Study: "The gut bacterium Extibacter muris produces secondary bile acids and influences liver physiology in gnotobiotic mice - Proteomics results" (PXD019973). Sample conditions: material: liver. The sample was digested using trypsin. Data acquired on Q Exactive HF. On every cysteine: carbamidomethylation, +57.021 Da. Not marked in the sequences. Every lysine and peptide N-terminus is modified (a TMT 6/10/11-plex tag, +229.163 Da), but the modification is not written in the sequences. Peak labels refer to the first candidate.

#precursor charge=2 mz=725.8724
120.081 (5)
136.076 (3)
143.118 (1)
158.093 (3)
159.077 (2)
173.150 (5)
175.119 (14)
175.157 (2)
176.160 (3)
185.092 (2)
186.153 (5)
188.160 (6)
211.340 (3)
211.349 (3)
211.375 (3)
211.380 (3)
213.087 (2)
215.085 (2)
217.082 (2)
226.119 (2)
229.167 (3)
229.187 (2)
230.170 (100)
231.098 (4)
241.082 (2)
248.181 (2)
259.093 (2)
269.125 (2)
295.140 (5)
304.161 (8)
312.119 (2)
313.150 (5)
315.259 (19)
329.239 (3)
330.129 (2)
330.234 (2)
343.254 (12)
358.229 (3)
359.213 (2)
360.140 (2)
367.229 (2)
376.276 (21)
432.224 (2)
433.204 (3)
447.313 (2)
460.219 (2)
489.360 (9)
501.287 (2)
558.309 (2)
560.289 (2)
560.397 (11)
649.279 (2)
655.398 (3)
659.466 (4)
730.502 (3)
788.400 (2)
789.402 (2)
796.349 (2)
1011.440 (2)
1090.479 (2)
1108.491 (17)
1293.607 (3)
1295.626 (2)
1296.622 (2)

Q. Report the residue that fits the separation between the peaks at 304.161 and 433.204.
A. Gap: 129.043 | Match: glutamate (E) | Residue mass: 129.043

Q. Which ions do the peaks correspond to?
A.
175.119 → y1 +R
304.161 → y2 +E
433.204 → y3 +E
649.279 → y5 +SE
796.349 → y6 +F
1011.440 → y8 +SQ
1108.491 → y9 +P
343.254 → b1 +I
655.398 → b4 +PSQ
158.093 → y1-NH3
1090.479 → y9-H2O
315.259 → a1
295.140 → internal PSQ-H2O
313.150 → internal PSQ
460.219 → internal PSQF
120.081 → F immonium
230.170 → intact tag

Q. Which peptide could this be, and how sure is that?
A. IPSQFSEEER (99%)

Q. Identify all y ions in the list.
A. y1, y2, y3, y5, y6, y8 and y9.

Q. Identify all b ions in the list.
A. b1 and b4.

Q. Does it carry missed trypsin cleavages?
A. Count: 0.